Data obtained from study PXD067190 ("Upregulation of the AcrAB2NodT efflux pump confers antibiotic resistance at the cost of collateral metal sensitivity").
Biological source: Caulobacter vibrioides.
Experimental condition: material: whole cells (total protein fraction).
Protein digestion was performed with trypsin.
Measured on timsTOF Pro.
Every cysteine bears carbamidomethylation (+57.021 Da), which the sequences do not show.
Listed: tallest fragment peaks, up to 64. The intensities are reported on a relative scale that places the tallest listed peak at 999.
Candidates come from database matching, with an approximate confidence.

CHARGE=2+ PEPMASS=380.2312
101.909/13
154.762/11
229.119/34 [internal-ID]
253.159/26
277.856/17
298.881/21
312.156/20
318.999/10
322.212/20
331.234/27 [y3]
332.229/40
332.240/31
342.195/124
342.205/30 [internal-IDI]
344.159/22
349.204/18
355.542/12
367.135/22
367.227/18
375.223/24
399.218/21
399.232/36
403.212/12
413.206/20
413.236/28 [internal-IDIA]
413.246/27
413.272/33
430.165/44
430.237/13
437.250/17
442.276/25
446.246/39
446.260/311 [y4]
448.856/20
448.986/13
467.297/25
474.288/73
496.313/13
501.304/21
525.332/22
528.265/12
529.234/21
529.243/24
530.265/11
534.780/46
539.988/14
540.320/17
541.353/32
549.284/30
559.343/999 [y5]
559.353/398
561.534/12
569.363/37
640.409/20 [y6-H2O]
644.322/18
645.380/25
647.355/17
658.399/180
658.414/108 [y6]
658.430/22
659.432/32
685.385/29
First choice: TVIDIAK, tentative; alternatively TVIDLAK, tentative
I/L variants: identical fragment masses.
Neutral mass: 758.448 Da